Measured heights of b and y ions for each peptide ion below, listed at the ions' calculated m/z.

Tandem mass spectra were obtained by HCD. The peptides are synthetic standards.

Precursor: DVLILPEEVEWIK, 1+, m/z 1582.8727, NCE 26
1436.767:17[b12]  1323.683:32[b11]  1142.609:23[y9]  1137.604:41[b10]  1029.525:100[y8]
1008.561:14[b9]  909.493:11[b8]  803.430:13[y6]  674.387:12[y5]  575.319:23[y4]
554.355:27[b5]  446.276:11[y3]  441.271:28[b4]  328.187:17[b3]

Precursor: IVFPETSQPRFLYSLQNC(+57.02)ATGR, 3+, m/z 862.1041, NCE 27
1236.110:4[y21++]  1186.576:38[y20++]  1169.537:4[y10]  1113.042:100[y19++]  1064.516:11[y18++]
1006.473:4[y9]  999.994:20[y17++]  949.471:6[y16++]  841.925:11[y14++]  806.357:7[y7]
678.299:8[y6]  360.228:5[b3]  213.160:38[b2]  175.119:6[y1]

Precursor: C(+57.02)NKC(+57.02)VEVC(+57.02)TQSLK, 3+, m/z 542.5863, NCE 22
964.477:20[y8]  890.386:19[b7]  835.434:64[y7]  791.317:49[b6]  736.366:100[y6]
676.339:16[y11++]  662.275:20[b5]  576.335:38[y5]  563.206:6[b4]  525.712:6[b8++]
475.287:4[y4]  445.697:50[b7++]  418.221:32[y7++]  396.162:68[b6++]  368.687:32[y6++]
347.229:6[y3]  331.641:13[b5++]  147.113:12[y1]

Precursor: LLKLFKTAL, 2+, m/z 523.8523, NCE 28
933.613:6[y8]  915.603:3[b8]  844.565:4[b7]  820.529:45[y7]  743.518:4[b6]
692.434:37[y6]  615.423:8[b5]  579.350:32[y5]  468.354:20[b4]  467.310:36[y8++]
458.305:15[b8++]  432.282:16[y4]  422.786:5[b7++]  410.768:100[y7++]  372.263:1[b6++]
355.270:8[b3]  304.187:5[y3]  227.175:22[b2]  203.139:11[y2]  132.102:9[y1]